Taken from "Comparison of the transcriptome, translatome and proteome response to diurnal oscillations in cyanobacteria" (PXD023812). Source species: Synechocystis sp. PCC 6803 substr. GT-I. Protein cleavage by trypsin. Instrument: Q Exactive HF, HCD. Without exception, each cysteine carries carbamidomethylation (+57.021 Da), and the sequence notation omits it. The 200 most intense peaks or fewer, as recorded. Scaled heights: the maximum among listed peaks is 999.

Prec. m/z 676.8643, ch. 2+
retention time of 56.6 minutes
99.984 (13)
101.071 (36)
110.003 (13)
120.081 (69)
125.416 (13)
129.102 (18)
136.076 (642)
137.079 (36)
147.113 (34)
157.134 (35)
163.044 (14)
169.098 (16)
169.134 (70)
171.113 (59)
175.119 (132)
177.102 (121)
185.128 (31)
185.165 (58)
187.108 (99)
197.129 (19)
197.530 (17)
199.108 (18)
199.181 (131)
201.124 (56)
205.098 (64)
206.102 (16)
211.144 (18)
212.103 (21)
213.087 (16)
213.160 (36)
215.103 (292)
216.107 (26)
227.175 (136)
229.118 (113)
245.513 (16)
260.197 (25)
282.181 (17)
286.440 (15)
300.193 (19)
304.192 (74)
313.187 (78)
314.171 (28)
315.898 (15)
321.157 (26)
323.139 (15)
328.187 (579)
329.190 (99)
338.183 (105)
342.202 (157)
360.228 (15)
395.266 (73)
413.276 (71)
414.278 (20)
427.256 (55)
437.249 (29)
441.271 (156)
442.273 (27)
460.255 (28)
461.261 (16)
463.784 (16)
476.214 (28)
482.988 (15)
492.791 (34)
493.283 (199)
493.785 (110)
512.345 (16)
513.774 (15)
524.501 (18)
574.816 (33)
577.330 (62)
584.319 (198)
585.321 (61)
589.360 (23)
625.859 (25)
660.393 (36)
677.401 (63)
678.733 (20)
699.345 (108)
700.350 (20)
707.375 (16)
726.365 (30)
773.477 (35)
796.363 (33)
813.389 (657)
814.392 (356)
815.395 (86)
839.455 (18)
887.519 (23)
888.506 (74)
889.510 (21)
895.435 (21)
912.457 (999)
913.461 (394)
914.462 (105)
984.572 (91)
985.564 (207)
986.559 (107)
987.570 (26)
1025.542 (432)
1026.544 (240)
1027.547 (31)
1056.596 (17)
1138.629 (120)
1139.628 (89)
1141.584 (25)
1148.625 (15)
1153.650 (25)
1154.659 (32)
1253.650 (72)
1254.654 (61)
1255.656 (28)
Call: VDLLVNDFVYR
Match confidence: very high, 99%
PTMs: none | Theoretical neutral mass: 1351.7136 Da | Matched intensity: 74% | Bonds covered: 10 of 10 | Species: Synechocystis sp. | Precursor neutral mass: 1351.714 Da
Ion assignments: 120.081 immonium F | 136.076 immonium Y | 137.079 immonium Y M+1 | 175.119 y1 | 185.165 int(LV-CO) | 187.108 a2 | 199.181 int(LL-CO) | 201.124 int(DL-CO) | 213.160 int(LV) | 215.103 b2 | 216.107 b2 M+1 | 227.175 int(LL) | 229.118 int(DL) | 300.193 a3 | 321.157 y2-NH3 | 328.187 b3 | 329.190 b3 M+1 | 338.183 y2 | 342.202 int(DLL) | 413.276 a4 | 414.278 a4 M+1 | 437.249 y3 | 441.271 b4 | 442.273 b4 M+1 | 476.214 int(VNDF) | 584.319 y4 | 585.321 y4 M+1 | 699.345 y5 | 700.350 y5 M+1 | 796.363 y6-NH3 | 813.389 y6 | 814.392 y6 M+1 | 815.395 y6 M+2 | 895.435 y7-NH3 | 912.457 y7 | 913.461 y7 M+1 | 914.462 y7 M+2 | 1025.542 y8 | 1026.544 y8 M+1 | 1027.547 y8 M+2 | 1138.629 y9 | 1139.628 y9 M+1 | 1253.650 y10 | 1254.654 y10 M+1 | 1255.656 y10 M+2